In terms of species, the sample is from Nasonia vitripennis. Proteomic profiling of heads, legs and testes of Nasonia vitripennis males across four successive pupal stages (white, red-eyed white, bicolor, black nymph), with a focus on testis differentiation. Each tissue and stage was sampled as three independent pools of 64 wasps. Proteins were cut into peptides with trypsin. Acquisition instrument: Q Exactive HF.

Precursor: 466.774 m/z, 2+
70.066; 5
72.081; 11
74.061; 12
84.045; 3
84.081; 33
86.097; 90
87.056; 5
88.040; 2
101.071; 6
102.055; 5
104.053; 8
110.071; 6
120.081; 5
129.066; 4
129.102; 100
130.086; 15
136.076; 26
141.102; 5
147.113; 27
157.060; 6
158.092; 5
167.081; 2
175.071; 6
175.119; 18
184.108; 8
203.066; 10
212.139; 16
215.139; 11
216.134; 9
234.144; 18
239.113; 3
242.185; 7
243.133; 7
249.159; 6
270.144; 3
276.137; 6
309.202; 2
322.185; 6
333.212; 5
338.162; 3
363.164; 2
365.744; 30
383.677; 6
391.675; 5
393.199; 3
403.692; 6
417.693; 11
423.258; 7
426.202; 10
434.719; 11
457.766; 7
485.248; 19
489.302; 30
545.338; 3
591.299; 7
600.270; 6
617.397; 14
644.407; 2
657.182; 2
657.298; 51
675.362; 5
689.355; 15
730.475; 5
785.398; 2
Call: SDLKGVVSK (0.99)
Matched intensity: 53%
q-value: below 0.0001
Protein match: Small ribosomal subunit protein eS1 (100115751, A0A7M7LJ09)
Protein's organism: Nasonia vitripennis
Stretches of unproven order: G5-V6
Fragment ions: {"147.113": "y1", "234.144": "y2", "333.212": "y3", "489.302": "y5", "617.397": "y6", "309.202": "y6++", "730.475": "y7", "365.744": "y7++", "423.258": "y8++", "203.066": "b2", "129.102": "y1-H2O", "130.086": "y1-NH3", "216.134": "y2-H2O", "175.071": "a2", "457.766": "precursor-H2O++", "72.081": "immonium V", "84.081": "immonium K-NH3", "86.097": "immonium L/I", "88.040": "immonium D"}